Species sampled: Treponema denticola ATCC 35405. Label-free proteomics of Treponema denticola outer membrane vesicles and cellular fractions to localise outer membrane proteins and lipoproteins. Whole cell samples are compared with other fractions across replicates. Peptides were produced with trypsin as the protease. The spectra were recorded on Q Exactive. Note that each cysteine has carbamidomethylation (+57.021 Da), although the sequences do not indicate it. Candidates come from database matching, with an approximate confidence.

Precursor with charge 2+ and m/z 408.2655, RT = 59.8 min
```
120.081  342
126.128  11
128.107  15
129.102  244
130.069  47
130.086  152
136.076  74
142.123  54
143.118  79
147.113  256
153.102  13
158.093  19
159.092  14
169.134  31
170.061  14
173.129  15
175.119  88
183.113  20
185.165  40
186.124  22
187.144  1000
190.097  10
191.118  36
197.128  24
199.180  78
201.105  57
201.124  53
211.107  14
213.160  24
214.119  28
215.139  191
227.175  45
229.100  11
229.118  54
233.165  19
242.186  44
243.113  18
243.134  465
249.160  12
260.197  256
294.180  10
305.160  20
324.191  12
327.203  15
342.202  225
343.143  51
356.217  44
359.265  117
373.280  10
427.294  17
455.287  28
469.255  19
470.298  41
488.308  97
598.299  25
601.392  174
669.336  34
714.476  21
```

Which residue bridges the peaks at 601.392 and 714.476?
The gap equals 113.084 and corresponds to leucine or isoleucine (L/I), which has a residue mass of 113.084.

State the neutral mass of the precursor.
814.516 Da. Working: subtract the proton mass 1.00728 from the m/z, then multiply by 2.

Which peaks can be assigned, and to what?
147.113 (y1 +K) | 260.197 (y2 +L) | 359.265 (y3 +V) | 488.308 (y4 +E) | 601.392 (y5 +I) | 714.476 (y6 +L) | 215.139 (b2 +TL) | 129.102 (y1-18) | 130.086 (y1-17) | 242.186 (y2-18) | 470.298 (y4-18) | 197.128 (b2-18) | 187.144 (a2) | 185.165 (internal VL-28) | 199.180 (internal LI-28) | 201.124 (internal EV-28) | 211.107 (internal EV-18) | 213.160 (internal VL) | 227.175 (internal LI) | 229.118 (internal EV) | 243.134 (internal IE) | 324.191 (internal IEV-18) | 342.202 (internal IEV) | 356.217 (internal LIE) | 455.287 (internal LIEV)

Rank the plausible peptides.
TLIEVLK
Est. probability: 99%
Next best: -

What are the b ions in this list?
b2.

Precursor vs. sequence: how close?
The m/z calculates to 408.2655, so the error is +0.1 ppm.

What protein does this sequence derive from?
Uncharacterized protein (TDE_2150, Q73KR7), residues 32 to 38.